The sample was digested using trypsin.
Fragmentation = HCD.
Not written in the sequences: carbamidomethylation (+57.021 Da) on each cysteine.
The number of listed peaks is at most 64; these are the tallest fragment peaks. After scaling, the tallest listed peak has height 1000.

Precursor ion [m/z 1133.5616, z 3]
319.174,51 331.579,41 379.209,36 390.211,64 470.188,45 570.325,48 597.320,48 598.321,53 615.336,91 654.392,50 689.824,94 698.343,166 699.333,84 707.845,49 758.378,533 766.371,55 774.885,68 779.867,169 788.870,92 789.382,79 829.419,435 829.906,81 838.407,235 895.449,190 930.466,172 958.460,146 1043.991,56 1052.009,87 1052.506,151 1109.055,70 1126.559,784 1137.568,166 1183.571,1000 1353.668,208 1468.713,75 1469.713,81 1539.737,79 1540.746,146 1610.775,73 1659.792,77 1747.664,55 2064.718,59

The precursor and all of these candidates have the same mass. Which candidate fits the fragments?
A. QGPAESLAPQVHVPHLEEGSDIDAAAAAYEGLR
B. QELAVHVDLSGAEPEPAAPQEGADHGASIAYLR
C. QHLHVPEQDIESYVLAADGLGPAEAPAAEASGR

(C)

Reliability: 0.99
Peak annotations: {"319.174": "y3 +SGR", "390.211": "y4 +A", "758.378": "y8", "829.419": "y9 +A", "958.460": "y10 +E", "1126.559": "y12 +PA", "1183.571": "y13 +G", "1353.668": "y15 +GL", "1468.713": "y16 +D", "1539.737": "y17 +A", "1610.775": "y18 +A", "379.209": "b3 +QHL", "615.336": "b5 +HV", "788.870": "b13 2+", "838.407": "b14 2+ +V", "930.466": "b16 2+ +LA", "1052.009": "b19 2+ +ADG", "1540.746": "b30 2+", "597.320": "b5-H2O", "698.343": "b12-H2O 2+", "779.867": "b13-H2O 2+", "470.188": "PEQD internal", "1052.506": "b19 2+ 13C", "1469.713": "y16 13C"}